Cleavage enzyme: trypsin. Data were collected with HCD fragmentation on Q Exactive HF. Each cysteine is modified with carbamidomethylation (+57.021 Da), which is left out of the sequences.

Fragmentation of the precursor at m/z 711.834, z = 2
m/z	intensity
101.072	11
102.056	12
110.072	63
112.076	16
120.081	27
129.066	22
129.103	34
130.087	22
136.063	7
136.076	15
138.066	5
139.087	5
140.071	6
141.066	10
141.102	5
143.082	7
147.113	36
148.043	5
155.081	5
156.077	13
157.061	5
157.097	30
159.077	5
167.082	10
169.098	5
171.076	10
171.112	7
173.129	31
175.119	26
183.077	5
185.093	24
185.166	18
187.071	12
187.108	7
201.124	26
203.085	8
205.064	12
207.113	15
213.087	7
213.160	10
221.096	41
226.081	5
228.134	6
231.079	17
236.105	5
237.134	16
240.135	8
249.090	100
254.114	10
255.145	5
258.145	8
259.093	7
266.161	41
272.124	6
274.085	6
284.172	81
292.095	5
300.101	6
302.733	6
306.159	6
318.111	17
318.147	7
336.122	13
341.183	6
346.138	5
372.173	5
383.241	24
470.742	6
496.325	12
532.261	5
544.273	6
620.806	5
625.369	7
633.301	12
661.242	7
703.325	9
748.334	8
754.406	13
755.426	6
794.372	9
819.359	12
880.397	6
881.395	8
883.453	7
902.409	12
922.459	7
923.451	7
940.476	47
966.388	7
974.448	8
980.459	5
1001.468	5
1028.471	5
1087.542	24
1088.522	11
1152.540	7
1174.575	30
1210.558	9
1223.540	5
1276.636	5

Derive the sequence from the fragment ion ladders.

The precursor's neutral mass is 1421.653 Da, given m/z 711.834 and charge 2+.

The y series is read from the C-terminus and starts from water plus a proton (19.018):
y1 147.113: +128.095 = K
y2 284.172: +137.059 = H
y3 383.241: +99.069 = V
y4 496.325: +113.084 = L/I
y5 625.369: +129.044 = E
y6 754.406: +129.037 = E
y7 883.453: +129.047 = E
y8 940.476: +57.023 = G
y9 1087.542: +147.066 = F
y10 1174.575: +87.033 = S
What is left from the last y ion to MH+: 248.09 = a gap (could be M(+15.99) + T, in either order)

Starting from a proton (1.007), the b series reads from the N-terminus:
b2 249.090: +248.083 = a gap (could be M(+15.99) + T, in either order)
b3 336.122: +87.032 = S

Result: [248.083]SFGEEELVHK, incomplete where a mass is shown. Any L could be I.

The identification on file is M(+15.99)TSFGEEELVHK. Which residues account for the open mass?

248.083: M(+15.99)T, 248.083 by calculation
The whole peptide comes to 1421.650 Da, against 1421.653 measured.

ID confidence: near certain, 99%
Peak assignments:
y1	147.113
y2	284.172
y3	383.241
y4	496.325
y5	625.369
y6	754.406
y7	883.453
y8	940.476
y8++	470.742
y9	1087.542
y9++	544.273
y10	1174.575
b2	249.090
b3	336.122
y1-H2O	129.103
y1-NH3	130.087
y2-H2O	266.161
y8-H2O	922.459
y8-NH3	923.451
b2-CH4SO	185.093
b2-H2O	231.079
b3-CH4SO	272.124
b3-H2O	318.111
a2	221.096
precursor-NH3++	703.325
internal GE-CO	159.077
internal LV-CO	185.166
internal GE	187.071
internal LV	213.160
internal VH	237.134
internal EE	259.093
imm(E)	102.056
imm(H)	110.072
imm(F)	120.081